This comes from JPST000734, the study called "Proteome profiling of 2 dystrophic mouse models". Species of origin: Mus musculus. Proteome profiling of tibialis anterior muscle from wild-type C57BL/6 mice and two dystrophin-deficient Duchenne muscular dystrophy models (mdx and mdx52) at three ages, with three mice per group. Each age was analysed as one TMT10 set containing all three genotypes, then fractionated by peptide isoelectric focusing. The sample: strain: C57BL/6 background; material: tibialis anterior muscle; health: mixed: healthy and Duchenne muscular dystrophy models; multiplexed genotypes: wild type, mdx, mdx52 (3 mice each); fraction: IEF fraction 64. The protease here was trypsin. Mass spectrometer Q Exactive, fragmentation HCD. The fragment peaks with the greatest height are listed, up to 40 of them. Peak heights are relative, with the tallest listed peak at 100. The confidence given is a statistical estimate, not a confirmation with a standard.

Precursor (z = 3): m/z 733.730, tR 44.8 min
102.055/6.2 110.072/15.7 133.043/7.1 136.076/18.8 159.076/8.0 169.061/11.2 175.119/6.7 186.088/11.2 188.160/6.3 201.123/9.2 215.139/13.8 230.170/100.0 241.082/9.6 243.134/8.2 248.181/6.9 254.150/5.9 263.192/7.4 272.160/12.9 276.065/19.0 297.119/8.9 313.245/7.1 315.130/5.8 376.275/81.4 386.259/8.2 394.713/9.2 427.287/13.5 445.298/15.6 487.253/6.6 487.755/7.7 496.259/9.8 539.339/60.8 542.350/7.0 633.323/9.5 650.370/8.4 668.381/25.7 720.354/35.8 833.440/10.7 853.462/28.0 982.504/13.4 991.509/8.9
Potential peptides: {"SK(+229.16)C(+57.02)DITGLIEGQEYK(+229.16)": "confident, 99%"}
Mods: a TMT 6/10/11-plex tag on K2, carbamidomethylation on C3 and a TMT 6/10/11-plex tag on K15
Chemical formula: C90[13C]8H161N21[15N]2O31S
Intensity explained: 84%
Bonds covered: 9 of 14
Taxon: Mus musculus
Stretches of unproven order: S1-K2, C3-D4, T6-G7, G11-Q12
Ion assignments:
102.055/6.2(Imm-E) 110.072/15.7(none) 133.043/7.1(Imm-C(cam)) 136.076/18.8(Imm-Y) 159.076/8.0(internal-TG) 169.061/11.2(none) 175.119/6.7(none) 186.088/11.2(internal-GQ) 188.160/6.3(none) 201.123/9.2(none) 215.139/13.8(internal-IT) 230.170/100.0(tag ion) 241.082/9.6(none) 243.134/8.2(internal-IE) 248.181/6.9(none) 254.150/5.9(internal-ITG-H2O) 263.192/7.4(none) 272.160/12.9(internal-ITG) 276.065/19.0(internal-C(+57.02)D) 297.119/8.9(internal-EGQ-H2O) 313.245/7.1(none) 315.130/5.8(internal-EGQ) 376.275/81.4(y1) 386.259/8.2(none) 394.713/9.2(none) 427.287/13.5(b2-H2O) 445.298/15.6(b2) 487.253/6.6(b7-H2O(2+)) 487.755/7.7(b7-H2O(2+) M+1) 496.259/9.8(b7(2+)) 539.339/60.8(y2) 542.350/7.0(none) 633.323/9.5(internal-K(+229.16)C(+57.02)D) 650.370/8.4(y3-H2O) 668.381/25.7(y3) 720.354/35.8(b4) 833.440/10.7(b5) 853.462/28.0(y5) 982.504/13.4(y6) 991.509/8.9(b7)